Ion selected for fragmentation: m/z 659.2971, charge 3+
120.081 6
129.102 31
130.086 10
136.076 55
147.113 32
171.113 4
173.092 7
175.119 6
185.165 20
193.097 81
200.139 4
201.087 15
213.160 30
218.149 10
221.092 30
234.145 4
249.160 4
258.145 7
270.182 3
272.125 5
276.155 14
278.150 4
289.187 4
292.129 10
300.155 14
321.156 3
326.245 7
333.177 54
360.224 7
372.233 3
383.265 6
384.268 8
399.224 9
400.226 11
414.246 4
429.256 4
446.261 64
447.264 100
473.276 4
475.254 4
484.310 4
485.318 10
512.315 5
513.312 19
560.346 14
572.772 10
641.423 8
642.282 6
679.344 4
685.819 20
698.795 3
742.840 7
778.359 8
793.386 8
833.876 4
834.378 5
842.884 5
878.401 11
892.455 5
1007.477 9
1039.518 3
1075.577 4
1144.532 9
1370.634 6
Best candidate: GYAEANPEHDVNGFDAAAK [firm]
Mods: none; Formula: C85H122N24O31; Monoisotopic mass: 1974.8708 Da; Share of listed intensity explained: 48%; Bond coverage: 15 of 18; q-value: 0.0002
Fragment assignments:
193.097: a2
136.076: immonium Y
147.113: y1
129.102: y1-18
221.092: b2
685.819: y13(2+)
201.087: internal AE
878.401: y17(2+)
292.129: b3
218.149: y2
130.086: y1-17
572.772: y11(2+)
1144.532: y11
1007.477: y10
793.386: y8
778.359: y15(2+)
360.224: y4
173.092: internal AE-28
742.840: y14(2+)
120.081: immonium F
1370.634: y13
842.884: y16(2+)
834.378: y16-18(2+) isotope
272.125: internal AEA
892.455: y9
679.344: y7
200.139: y2-18
289.187: y3
475.254: y5
833.876: y16-18(2+)

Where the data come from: Conditions of this sample: organism: Metallosphaera javensis and Candidatus Micrarchaeota ARM-1; material: whole cells; treatment: co-culture with symbiont ARM-1. Enzymatic digestion was performed using trypsin. Fragmentation by HCD; spectra measured on Orbitrap Exploris 480.